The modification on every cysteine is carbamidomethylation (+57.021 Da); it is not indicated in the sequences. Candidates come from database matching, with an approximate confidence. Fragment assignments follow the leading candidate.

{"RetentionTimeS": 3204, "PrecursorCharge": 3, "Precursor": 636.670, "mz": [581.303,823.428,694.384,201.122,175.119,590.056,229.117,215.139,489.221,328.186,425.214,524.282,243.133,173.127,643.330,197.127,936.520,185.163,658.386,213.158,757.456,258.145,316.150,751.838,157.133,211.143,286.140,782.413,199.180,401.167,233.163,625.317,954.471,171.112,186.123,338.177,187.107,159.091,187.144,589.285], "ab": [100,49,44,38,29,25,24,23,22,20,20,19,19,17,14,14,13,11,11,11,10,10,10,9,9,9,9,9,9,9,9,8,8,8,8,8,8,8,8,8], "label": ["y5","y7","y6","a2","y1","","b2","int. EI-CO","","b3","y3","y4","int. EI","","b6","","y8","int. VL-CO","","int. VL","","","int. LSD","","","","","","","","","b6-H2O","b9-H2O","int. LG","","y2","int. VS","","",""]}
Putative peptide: LDVLSDLSEIELGVSYR, 0.99
Calculated monoisotopic mass: 1906.9888 Da
Intensity explained: 70%
Source protein: Adenylosuccinate synthetase, chloroplastic (LOC104233451, A0A1U7XDW7)
Position in protein: 411-427
Precursor neutral mass: 1906.988 Da
Order not shown by the fragments: L1-D2, L4-D6, L7-E9

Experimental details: Organism: Nicotiana benthamiana. Protein digestion was performed with trypsin. Fragmentation by HCD; spectra measured on Q Exactive.